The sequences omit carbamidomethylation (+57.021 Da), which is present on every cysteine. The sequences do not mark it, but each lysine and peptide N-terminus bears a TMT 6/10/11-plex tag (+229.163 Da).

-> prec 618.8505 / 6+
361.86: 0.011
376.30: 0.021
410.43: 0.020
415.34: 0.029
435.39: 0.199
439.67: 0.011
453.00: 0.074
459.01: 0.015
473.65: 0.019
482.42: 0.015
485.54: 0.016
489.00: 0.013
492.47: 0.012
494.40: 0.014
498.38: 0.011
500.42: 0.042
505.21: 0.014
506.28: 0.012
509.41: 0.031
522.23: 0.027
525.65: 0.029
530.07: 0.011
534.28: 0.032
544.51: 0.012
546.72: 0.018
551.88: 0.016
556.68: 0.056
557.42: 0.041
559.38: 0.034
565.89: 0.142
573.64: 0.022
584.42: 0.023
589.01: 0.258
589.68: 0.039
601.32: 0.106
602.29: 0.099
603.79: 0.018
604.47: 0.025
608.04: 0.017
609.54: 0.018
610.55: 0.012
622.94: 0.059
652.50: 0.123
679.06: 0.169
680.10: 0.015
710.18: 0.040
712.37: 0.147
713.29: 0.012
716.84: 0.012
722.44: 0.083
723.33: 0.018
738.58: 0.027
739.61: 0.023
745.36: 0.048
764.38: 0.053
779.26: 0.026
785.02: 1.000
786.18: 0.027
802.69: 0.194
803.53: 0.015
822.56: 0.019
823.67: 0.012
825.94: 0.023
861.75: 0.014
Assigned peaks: y1 +K 376.30 | y9++ 652.50 | y19+++ 785.02 | b5 722.44 | b9++ 565.89 | b11++ +LL 679.06 | b18+++ 712.37 | b21+++ +VGD 802.69 | b5 M+1 723.33
Proposed peptide: AVHANPPTLLLPVAHMLEVGDPDDLAFLRK
How sure: high, 98%
Precursor error: -1.2 ppm
Explained intensity: 50%
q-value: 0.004

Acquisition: Sample: Homo sapiens. Conditions of this sample: fraction: 2. The proteins had been digested by trypsin. Measured on Orbitrap Fusion Lumos (CID). MS2 resolution: low (0.5 m/z tolerance).